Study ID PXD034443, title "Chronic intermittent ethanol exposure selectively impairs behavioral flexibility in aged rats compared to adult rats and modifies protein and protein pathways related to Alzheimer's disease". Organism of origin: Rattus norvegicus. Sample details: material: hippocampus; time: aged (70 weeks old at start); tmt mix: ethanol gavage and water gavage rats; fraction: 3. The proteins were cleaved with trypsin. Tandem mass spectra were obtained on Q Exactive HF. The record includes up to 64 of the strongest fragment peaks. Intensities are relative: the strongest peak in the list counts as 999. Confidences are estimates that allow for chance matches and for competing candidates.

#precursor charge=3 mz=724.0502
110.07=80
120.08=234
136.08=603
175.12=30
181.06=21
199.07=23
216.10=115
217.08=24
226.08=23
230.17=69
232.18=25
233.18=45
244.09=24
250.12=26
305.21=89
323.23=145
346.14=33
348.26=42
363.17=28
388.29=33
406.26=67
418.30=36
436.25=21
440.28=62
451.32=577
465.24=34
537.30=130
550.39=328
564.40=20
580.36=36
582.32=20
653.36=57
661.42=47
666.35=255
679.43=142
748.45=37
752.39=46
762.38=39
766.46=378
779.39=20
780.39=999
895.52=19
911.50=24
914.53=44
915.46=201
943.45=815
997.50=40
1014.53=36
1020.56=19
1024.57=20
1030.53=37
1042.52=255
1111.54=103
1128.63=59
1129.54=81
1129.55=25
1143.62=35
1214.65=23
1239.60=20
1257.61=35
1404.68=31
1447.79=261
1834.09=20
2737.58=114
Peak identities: {"y1": 451.32, "y2": 550.39, "y3": 679.43, "y4": 766.46, "y7": 1128.63, "b1": 406.26, "b2": 537.30, "b3": 666.35, "b4": 780.39, "b5": 943.45, "b6": 1042.52, "b7": 1129.55, "b8": 1257.61, "b9": 1404.68, "y3-H2O": 661.42, "y4-H2O": 748.45, "y5-H2O": 895.52, "y6-NH3": 1024.57, "b4-H2O": 762.38, "b7-H2O": 1111.54, "b8-H2O": 1239.60, "a4": 752.39, "a5": 915.46, "a6": 1014.53, "int SE-H2O": 199.07, "int SQ": 216.10, "int SE": 217.08, "int EN-H2O": 226.08, "int EN": 244.09, "int SQF": 363.17, "imm(F)": 120.08, "imm(Y)": 136.08, "intact tag": 305.21}
Candidates: {"[TMTpro]-TMENYVSQFSEVK[TMTpro]": "confident"}
Modifications: a TMTpro tag on the N-terminus and a TMTpro tag on K13; Elemental formula: C84[13C]14H154N18[15N]4O30S; Explained intensity: 79%; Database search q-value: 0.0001; Observed mass: 2169.129 Da